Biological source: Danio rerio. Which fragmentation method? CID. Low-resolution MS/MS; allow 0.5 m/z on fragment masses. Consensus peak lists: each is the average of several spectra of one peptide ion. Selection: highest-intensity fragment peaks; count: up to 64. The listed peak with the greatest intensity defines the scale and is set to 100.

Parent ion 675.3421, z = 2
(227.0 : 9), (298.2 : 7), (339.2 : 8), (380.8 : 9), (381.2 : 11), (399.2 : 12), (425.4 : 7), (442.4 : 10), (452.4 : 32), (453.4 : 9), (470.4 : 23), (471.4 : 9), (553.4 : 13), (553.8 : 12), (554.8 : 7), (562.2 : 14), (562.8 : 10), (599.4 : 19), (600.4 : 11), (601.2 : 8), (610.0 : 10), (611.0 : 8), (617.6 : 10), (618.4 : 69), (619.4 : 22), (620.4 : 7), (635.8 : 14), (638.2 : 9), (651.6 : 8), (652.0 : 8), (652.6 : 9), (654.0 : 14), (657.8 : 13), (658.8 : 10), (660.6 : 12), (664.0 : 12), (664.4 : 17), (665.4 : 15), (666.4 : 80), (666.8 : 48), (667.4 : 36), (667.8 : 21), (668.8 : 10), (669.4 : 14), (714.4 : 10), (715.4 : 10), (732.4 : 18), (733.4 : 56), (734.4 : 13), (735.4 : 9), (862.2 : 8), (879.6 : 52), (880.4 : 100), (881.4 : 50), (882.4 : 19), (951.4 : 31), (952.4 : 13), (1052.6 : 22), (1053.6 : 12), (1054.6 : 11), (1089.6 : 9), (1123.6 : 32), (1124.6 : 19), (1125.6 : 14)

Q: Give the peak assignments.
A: 618.4 y6+, 733.4 y7+, 880.4 y8+, 951.4 y9+, 1052.6 y10+, 1123.6 y11+, 298.2 b3+, 399.2 b4+, 470.4 b5+, 732.4 b7+, 1089.6 b10+, 452.4 b5-H2O+, 599.4 b6-H2O+, 714.4 b7-H2O+, 442.4 a5+, 666.4 precursor-H2O++, 453.4 b5-H2O+ isotope, 471.4 b5+ isotope, 619.4 y6+ isotope, 734.4 y7+ isotope, 881.4 y8+ isotope, 952.4 y9+ isotope, 1053.6 y10+ isotope, 1124.6 y11+ isotope

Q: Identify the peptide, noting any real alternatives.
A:
  ILATAFDPEMGGK | 99%